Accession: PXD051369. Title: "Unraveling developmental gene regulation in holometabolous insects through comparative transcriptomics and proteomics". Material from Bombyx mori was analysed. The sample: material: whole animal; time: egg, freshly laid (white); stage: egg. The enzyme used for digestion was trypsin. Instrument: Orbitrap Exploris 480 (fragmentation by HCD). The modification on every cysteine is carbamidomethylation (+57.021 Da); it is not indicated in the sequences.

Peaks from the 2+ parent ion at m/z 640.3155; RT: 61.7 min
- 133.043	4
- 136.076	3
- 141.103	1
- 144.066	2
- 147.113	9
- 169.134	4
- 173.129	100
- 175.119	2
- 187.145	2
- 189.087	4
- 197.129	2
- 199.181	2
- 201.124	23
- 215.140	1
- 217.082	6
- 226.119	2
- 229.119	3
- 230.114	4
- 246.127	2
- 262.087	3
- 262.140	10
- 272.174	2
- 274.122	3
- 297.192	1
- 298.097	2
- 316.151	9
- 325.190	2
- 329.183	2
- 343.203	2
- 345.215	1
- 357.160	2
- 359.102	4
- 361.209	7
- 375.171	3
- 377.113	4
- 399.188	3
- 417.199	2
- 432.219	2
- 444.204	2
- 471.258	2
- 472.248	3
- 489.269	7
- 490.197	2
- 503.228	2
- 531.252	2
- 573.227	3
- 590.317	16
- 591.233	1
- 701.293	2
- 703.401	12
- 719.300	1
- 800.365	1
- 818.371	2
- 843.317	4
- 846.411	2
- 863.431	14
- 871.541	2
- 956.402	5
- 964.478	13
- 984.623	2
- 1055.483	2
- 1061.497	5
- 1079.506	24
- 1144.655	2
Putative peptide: SLDTCLTQVDK (99%)
Formula: C52H90N14O21S
Calculated mass: 1278.6126 Da
Share of listed intensity explained: 84%
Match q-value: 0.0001
From protein: Lysosomal thiol reductase IP30 (692888, A0A8R2M6I4)
Organism: Bombyx mori
Explained peaks:
- 133.043	4 (Imm-C(cam))
- 136.076	3 (unassigned)
- 141.103	1 (unassigned)
- 144.066	2 (unassigned)
- 147.113	9 (y1)
- 169.134	4 (unassigned)
- 173.129	100 (a2)
- 175.119	2 (unassigned)
- 187.145	2 (int(LT-CO))
- 189.087	4 (int(DT-CO))
- 197.129	2 (int(LT-H2O))
- 199.181	2 (unassigned)
- 201.124	23 (b2)
- 215.140	1 (int(LT))
- 217.082	6 (int(DT))
- 226.119	2 (unassigned)
- 229.119	3 (int(LD))
- 230.114	4 (int(TQ))
- 246.127	2 (int(CL-CO))
- 262.087	3 (int(TC))
- 262.140	10 (y2)
- 272.174	2 (unassigned)
- 274.122	3 (int(CL))
- 297.192	1 (unassigned)
- 298.097	2 (unassigned)
- 316.151	9 (b3)
- 325.190	2 (unassigned)
- 329.183	2 (int(TQV))
- 343.203	2 (unassigned)
- 345.215	1 (unassigned)
- 357.160	2 (int(TCL-H2O))
- 359.102	4 (int(DTC-H2O))
- 361.209	7 (y3)
- 375.171	3 (int(TCL))
- 377.113	4 (int(DTC))
- 399.188	3 (b4-H2O)
- 417.199	2 (b4)
- 432.219	2 (y7++)
- 444.204	2 (unassigned)
- 471.258	2 (y4-H2O)
- 472.248	3 (unassigned)
- 489.269	7 (y4)
- 490.197	2 (int(LDTC))
- 503.228	2 (int(CLTQ))
- 531.252	2 (y9-H2O++)
- 573.227	3 (unassigned)
- 590.317	16 (y5)
- 591.233	1 (unassigned)
- 701.293	2 (unassigned)
- 703.401	12 (y6)
- 719.300	1 (unassigned)
- 800.365	1 (unassigned)
- 818.371	2 (unassigned)
- 843.317	4 (unassigned)
- 846.411	2 (y7-NH3)
- 863.431	14 (y7)
- 871.541	2 (unassigned)
- 956.402	5 (unassigned)
- 964.478	13 (y8)
- 984.623	2 (unassigned)
- 1055.483	2 (unassigned)
- 1061.497	5 (y9-H2O)
- 1079.506	24 (y9)
- 1144.655	2 (unassigned)